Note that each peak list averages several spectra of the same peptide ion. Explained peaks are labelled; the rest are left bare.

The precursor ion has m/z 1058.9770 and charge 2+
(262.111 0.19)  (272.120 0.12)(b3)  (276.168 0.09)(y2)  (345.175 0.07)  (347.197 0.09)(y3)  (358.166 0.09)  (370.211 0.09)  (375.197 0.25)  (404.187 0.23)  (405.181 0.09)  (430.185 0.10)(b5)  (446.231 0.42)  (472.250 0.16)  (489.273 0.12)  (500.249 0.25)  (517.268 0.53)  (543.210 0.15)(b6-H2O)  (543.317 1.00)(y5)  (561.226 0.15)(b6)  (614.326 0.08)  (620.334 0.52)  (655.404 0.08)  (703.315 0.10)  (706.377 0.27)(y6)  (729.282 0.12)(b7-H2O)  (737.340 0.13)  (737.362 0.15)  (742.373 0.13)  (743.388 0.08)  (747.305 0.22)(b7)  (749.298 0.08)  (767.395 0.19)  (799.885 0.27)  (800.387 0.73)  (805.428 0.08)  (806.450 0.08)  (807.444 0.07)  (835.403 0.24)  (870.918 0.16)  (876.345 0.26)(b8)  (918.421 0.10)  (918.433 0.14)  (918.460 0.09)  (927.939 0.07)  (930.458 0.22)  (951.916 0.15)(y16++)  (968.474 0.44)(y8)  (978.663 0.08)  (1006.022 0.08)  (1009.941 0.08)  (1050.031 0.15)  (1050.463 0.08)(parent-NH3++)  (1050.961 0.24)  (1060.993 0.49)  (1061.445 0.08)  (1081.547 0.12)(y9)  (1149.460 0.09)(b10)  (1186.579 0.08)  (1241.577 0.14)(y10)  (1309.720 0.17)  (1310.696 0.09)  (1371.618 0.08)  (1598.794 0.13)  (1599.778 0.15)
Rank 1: VDGTGMWEC[+57.0215]IDFYPVATR
Estimated confidence: firm
Alternatives: none close
Modifications: carbamidomethylation on C9
Formula: C94H137N23O29S2
Theoretical neutral mass: 2115.9394 Da
Explained intensity: 31%
Backbone bonds with an ion: 12 of 17

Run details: Sample: Zea mays. The method of fragmentation was CID.